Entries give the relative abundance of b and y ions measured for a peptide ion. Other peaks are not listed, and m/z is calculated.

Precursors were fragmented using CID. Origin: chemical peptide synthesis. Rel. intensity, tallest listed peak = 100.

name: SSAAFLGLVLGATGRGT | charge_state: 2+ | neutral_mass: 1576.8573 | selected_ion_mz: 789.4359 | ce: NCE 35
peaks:
246.108[1] <b3>
317.146[2] <b4>
333.188[4] <y3>
390.210[14] <y4>
416.238[1] <y9++>
464.214[4] <b5>
491.257[25] <y5>
501.291[2] <y11++>
562.294[27] <y6>
577.298[15] <b6>
619.316[86] <y7>
631.367[3] <y13++>
634.320[6] <b7>
666.885[17] <y14++>
701.396[100] <b15++>
702.404[12] <y15++>
729.907[33] <b16++>
732.400[48] <y8>
747.404[14] <b8>
831.468[18] <y9>
846.472[28] <b9>
944.552[8] <y10>
959.556[57] <b10>
1001.574[29] <y11>
1016.578[24] <b11>
1087.615[19] <b12>
1114.658[8] <y12>
1188.662[15] <b13>
1245.684[5] <b14>
1261.726[3] <y13>
1332.763[6] <y14>
1401.785[3] <b15>
1403.801[1] <y15>

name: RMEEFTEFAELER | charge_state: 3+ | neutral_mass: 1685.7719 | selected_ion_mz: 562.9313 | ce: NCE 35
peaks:
175.119[9] <y1>
209.099[1] <b3++>
209.126[1] <y3++>
273.621[2] <b4++>
273.648[2] <y4++>
288.149[1] <b2>
304.162[46] <y2>
309.166[6] <y5++>
347.155[2] <b5++>
382.701[48] <y6++>
397.679[21] <b6++>
417.191[50] <b3>
417.246[50] <y3>
447.222[10] <y7++>
462.200[20] <b7++>
497.746[16] <y8++>
535.734[66] <b8++>
546.234[100] <b4>
546.288[100] <y4>
571.253[48] <b9++>
571.280[48] <y9++>
617.325[82] <y5>
635.774[46] <b10++>
635.801[46] <y10++>
692.316[76] <b11++>
693.302[34] <b5>
700.322[3] <y11++>
756.837[48] <b12++>
764.394[58] <y6>
794.350[22] <b6>
893.436[12] <y7>
923.393[52] <b7>
994.484[4] <y8>
1070.461[6] <b8>
1141.498[2] <b9>
1141.552[2] <y9>
1270.541[3] <b10>
1270.595[3] <y10>

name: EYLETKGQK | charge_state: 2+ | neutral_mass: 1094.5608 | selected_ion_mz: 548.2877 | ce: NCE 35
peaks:
275.171[29] <y2>
281.171[5] <y5++>
293.113[33] <b2>
332.193[30] <y3>
402.235[100] <y7++>
406.197[6] <b3>
411.206[9] <b7++>
460.288[25] <y4>
475.235[24] <b8++>
483.766[53] <y8++>
535.240[37] <b4>
561.336[60] <y5>
636.288[13] <b5>
690.378[47] <y6>
764.383[6] <b6>
803.462[59] <y7>
821.404[9] <b7>
949.463[51] <b8>
966.525[18] <y8>

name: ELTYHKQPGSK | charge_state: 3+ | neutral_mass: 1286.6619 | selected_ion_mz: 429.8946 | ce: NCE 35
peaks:
146.087[1] <y3++>
147.113[10] <y1>
194.613[3] <y4++>
243.134[8] <b2>
258.642[7] <y5++>
291.166[3] <y3>
322.656[33] <b5++>
322.690[33] <y6++>
344.182[16] <b3>
388.219[27] <y4>
391.219[33] <y7++>
450.732[6] <b7++>
472.751[18] <y8++>
499.259[8] <b8++>
507.245[19] <b4>
516.278[28] <y5>
523.275[100] <y9++>
571.285[18] <b10++>
579.817[25] <y10++>
644.304[7] <b5>
644.373[7] <y6>
772.399[1] <b6>

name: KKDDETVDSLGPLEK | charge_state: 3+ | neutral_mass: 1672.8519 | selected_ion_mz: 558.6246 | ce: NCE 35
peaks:
195.123[1] <y3++>
243.650[1] <y4++>
244.129[1] <b4++>
257.197[1] <b2>
272.160[1] <y5++>
276.155[2] <y2>
308.650[1] <b5++>
328.703[2] <y6++>
359.174[3] <b6++>
372.219[4] <y7++>
372.224[4] <b3>
389.239[1] <y3>
408.709[29] <b7++>
429.732[4] <y8++>
466.222[37] <b8++>
479.266[2] <y9++>
486.292[18] <y4>
487.251[11] <b4>
509.738[10] <b9++>
529.790[2] <y10++>
543.314[100] <y5>
566.280[14] <b10++>
594.791[11] <b11++>
616.294[7] <b5>
643.317[1] <b12++>
651.825[1] <y12++>
656.398[19] <y6>
699.859[6] <b13++>
709.338[1] <y13++>
717.341[10] <b6>
743.430[26] <y7>
764.380[16] <b14++>
773.386[5] <y14++>
816.410[10] <b7>
858.457[43] <y8>
931.437[5] <b8>
957.525[2] <y9>
1018.469[1] <b9>
1058.573[1] <y10>
1131.553[1] <b10>
1187.615[1] <y11>
1188.574[1] <b11>
1285.627[1] <b12>

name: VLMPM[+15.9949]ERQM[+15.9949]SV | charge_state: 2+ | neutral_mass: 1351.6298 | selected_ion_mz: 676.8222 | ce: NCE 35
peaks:
205.118[1] <y2>
213.160[5] <b2>
318.660[1] <y5++>
344.200[4] <b3>
352.154[1] <y3>
383.182[1] <y6++>
437.220[1] <b7++>
441.253[1] <b4>
456.699[1] <y7++>
480.212[1] <y4>
501.249[1] <b8++>
505.226[100] <y8++>
570.746[75] <y9++>
574.767[13] <b9++>
588.288[1] <b5>
618.283[21] <b10++>
627.288[7] <y10++>
636.313[5] <y5>
717.331[1] <b6>
765.356[2] <y6>
873.432[2] <b7>
912.391[1] <y7>
1001.491[2] <b8>
1009.444[43] <y8>
1140.485[7] <y9>
1148.526[1] <b9>
1235.558[1] <b10>
1253.569[1] <y10>

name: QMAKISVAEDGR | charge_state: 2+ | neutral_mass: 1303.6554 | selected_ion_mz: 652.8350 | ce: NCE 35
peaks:
232.140[60] <y2>
260.106[7] <b2>
330.181[2] <b6++>
331.143[10] <b3>
347.167[11] <y3>
367.177[2] <y7++>
415.234[2] <b8++>
459.238[11] <b4>
476.210[15] <y4>
487.767[19] <y9++>
523.285[23] <y10++>
537.268[20] <b10++>
547.247[34] <y5>
565.779[10] <b11++>
572.323[24] <b5>
588.806[19] <y11++>
646.315[21] <y6>
659.354[1] <b6>
733.348[100] <y7>
758.423[5] <b7>
829.460[8] <b8>
846.432[68] <y8>
958.503[8] <b9>
974.527[30] <y9>
1045.564[24] <y10>
1073.530[29] <b10>
1130.551[5] <b11>
1176.604[7] <y11>

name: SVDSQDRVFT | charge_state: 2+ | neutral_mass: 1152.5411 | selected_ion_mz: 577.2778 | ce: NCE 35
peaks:
187.108[6] <b2>
267.134[32] <y2>
302.135[7] <b3>
319.169[1] <y5++>
366.202[2] <y3>
383.198[1] <y6++>
389.167[3] <b4>
394.680[1] <b7++>
426.714[1] <y7++>
444.215[7] <b8++>
484.228[9] <y8++>
517.749[90] <b9++>
522.303[5] <y4>
533.762[1] <y9++>
632.252[4] <b6>
637.330[14] <y5>
765.389[6] <y6>
788.353[16] <b7>
852.421[11] <y7>
887.422[100] <b8>
967.448[41] <y8>
1034.490[34] <b9>

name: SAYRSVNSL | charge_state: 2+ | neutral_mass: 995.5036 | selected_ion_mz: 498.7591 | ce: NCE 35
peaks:
159.076[6] <b2>
219.134[30] <y2>
283.140[1] <b5++>
322.140[2] <b3>
332.674[1] <b6++>
333.177[33] <y3>
338.193[1] <y6++>
389.696[4] <b7++>
419.725[24] <y7++>
432.245[3] <y4>
433.212[53] <b8++>
455.243[4] <y8++>
478.241[22] <b4>
519.277[8] <y5>
565.273[8] <b5>
664.341[100] <b6>
675.378[6] <y6>
778.384[59] <b7>
838.442[24] <y7>
865.416[16] <b8>
909.479[1] <y8>

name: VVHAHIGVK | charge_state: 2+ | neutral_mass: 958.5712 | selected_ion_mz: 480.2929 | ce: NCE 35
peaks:
147.113[1] <y1>
199.144[1] <b2>
204.124[1] <b4++>
246.181[1] <y2>
277.176[1] <y5++>
303.203[3] <y3>
312.695[1] <y6++>
329.195[1] <b6++>
336.203[10] <b3>
357.706[1] <b7++>
381.224[100] <y7++>
407.240[4] <b4>
416.287[4] <y4>
430.759[10] <y8++>
544.299[2] <b5>
553.346[7] <y5>
624.383[19] <y6>
657.383[3] <b6>
714.405[1] <b7>
761.442[16] <y7>
813.473[6] <b8>
860.510[1] <y8>

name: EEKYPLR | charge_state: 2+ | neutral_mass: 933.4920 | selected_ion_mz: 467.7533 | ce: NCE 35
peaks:
175.119[16] <y1>
259.092[5] <b2>
274.663[1] <y4++>
275.629[1] <b4++>
288.203[5] <y2>
324.155[1] <b5++>
338.711[29] <y5++>
380.697[1] <b6++>
385.256[100] <y3>
387.187[5] <b3>
403.232[49] <y6++>
548.319[52] <y4>
550.251[11] <b4>
647.304[1] <b5>
676.414[18] <y5>
760.388[19] <b6>
805.457[2] <y6>

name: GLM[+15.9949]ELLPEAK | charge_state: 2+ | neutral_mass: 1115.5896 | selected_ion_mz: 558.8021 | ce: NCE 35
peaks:
171.113[1] <b2>
218.150[7] <y2>
279.168[1] <y5++>
318.148[5] <b3>
347.193[2] <y3>
400.232[1] <y7++>
444.245[100] <y4>
447.191[7] <b4>
473.749[49] <y8++>
560.275[1] <b5>
670.413[11] <y6>
673.359[73] <b6>
770.412[2] <b7>
799.456[22] <y7>
899.454[3] <b8>
946.491[5] <y8>
970.491[5] <b9>
1059.575[1] <y9>

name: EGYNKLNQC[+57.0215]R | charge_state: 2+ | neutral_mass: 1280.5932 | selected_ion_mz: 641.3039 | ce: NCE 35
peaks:
187.071[1] <b2>
296.640[1] <b5++>
335.150[8] <y2>
350.135[1] <b3>
353.182[1] <b6++>
409.719[6] <y6++>
410.203[6] <b7++>
463.208[12] <y3>
464.178[4] <b4>
466.740[11] <y7++>
474.233[1] <b8++>
548.272[11] <y8++>
577.251[100] <y4>
592.273[4] <b5>
690.335[62] <y5>
705.357[6] <b6>
818.430[17] <y6>
819.400[9] <b7>
932.473[8] <y7>
947.458[2] <b8>
1095.536[1] <y8>
1107.489[2] <b9>
1152.558[1] <y9>